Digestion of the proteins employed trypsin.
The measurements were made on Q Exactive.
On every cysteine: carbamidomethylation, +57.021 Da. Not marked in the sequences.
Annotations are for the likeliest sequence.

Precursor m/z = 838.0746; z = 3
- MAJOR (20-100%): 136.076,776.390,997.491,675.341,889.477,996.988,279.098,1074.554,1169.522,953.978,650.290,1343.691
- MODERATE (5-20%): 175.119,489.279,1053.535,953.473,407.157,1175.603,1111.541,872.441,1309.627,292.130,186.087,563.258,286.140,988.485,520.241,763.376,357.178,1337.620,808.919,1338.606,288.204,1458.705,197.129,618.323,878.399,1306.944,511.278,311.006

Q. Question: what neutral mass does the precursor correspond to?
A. Mass (neutral) 2511.202 Da, computed as (m/z − 1.00728) × 3.

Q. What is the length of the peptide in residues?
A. Its length is 23 residues.

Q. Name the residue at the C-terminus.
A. Arginine, R.

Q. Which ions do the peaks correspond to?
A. 175.12 = y1 | 288.20 = y2 | 489.28 = y4 | 618.32 = y5 | 675.34 = y6 | 776.39 = y7 | 889.48 = y8 | 1074.55 = y10 | 1175.60 = y11 | 1343.69 = y13 | 953.47 = y17²⁺ | 996.99 = y18²⁺ | 1053.54 = y19²⁺ | 292.13 = b3 | 407.16 = b4 | 520.24 = b5 | 1169.52 = b10 | 1337.62 = b12 | 872.44 = y8-NH3 | 988.49 = y18-NH3²⁺ | 1309.63 = a12 | 186.09 = internal GQ | 279.10 = internal YD | 563.26 = internal YQRD | 136.08 = immonium Y | 953.98 = y17²⁺ 13C | 997.49 = y18²⁺ 13C

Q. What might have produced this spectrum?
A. GAYDLSYQRDPATGQLTGESNLR
Certainty: 99%

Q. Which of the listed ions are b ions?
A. b3, b4, b5, b10 and b12.